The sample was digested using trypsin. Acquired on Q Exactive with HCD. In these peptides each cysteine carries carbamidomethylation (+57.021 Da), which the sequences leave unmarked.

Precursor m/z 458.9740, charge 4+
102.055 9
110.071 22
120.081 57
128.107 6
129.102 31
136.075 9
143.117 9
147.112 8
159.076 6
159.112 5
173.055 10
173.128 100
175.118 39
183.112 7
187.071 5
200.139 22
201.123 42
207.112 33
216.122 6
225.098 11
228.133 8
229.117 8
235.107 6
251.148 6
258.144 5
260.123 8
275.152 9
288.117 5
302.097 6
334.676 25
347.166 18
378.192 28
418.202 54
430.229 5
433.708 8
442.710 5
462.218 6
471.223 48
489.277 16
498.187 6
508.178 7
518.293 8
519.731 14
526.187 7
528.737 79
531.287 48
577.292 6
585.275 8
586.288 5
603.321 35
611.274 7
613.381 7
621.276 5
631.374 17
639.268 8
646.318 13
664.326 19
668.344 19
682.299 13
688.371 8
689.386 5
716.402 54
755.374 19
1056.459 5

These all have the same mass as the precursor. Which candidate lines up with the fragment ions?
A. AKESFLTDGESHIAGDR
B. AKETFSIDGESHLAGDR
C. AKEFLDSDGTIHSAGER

B

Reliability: 0.99
Peak identities:
mz,ion
102.055,immonium E
110.071,immonium H
120.081,immonium F
159.076,internal GE-CO
173.055,internal DG
173.128,internal SI-CO
175.118,y1
183.112,b2-NH3
187.071,internal GE
200.139,b2
201.123,internal SI
207.112,internal FS-CO
225.098,internal SH
229.117,internal ID
235.107,internal FS
251.148,internal HL
258.144,internal KE
302.097,internal DGE
334.676,y6²⁺
347.166,y3
378.192,y7²⁺
418.202,y4
430.229,b4
433.708,y8-H2O²⁺
442.710,y8²⁺
462.218,y9-H2O²⁺
471.223,y9²⁺
519.731,y10-H2O²⁺
528.737,y10²⁺
531.287,y5
577.292,b5
585.275,y11²⁺
646.318,b6-H2O
664.326,b6
668.344,y6
755.374,y7
1056.459,y10